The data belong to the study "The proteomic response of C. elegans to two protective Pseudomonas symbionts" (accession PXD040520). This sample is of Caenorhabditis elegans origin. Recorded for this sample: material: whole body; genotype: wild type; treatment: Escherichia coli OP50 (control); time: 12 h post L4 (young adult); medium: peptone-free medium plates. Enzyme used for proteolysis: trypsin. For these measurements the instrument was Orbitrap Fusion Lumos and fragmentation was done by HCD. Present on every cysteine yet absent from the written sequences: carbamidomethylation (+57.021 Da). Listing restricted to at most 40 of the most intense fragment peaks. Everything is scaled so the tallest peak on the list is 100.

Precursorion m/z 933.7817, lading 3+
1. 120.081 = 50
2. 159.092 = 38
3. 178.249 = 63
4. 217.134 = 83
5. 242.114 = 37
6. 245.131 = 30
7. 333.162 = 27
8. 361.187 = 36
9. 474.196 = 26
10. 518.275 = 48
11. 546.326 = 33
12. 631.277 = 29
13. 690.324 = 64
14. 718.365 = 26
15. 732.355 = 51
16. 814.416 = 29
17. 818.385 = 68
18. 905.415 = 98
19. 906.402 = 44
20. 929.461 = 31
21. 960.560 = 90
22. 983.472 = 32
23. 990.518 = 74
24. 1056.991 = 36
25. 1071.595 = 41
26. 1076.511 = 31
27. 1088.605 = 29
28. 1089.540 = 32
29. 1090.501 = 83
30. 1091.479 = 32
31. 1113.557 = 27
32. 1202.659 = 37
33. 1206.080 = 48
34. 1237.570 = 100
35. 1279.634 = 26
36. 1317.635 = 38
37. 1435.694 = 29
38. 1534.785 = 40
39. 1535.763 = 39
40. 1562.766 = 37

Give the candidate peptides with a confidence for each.
SGPFGQLFRPDNFVFGQSGAGN[Deamidated]NWAK, probability 95%

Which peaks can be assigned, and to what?
120.081: imm. F, 159.092: imm. W, 217.134: int. PF-28, 242.114: b3, 245.131: int. PF, 361.187: int. NFV, 518.275: y4, 690.324: y6, 732.355: b13^2, 818.385: y8, 905.415: y9, 983.472: y18^2, 990.518: b9, 1056.991: y19^2, 1090.501: y11, 1113.557: y20^2, 1206.080: y22^2, 1237.570: y12, 1279.634: y23^2, 1534.785: a14, 1562.766: b14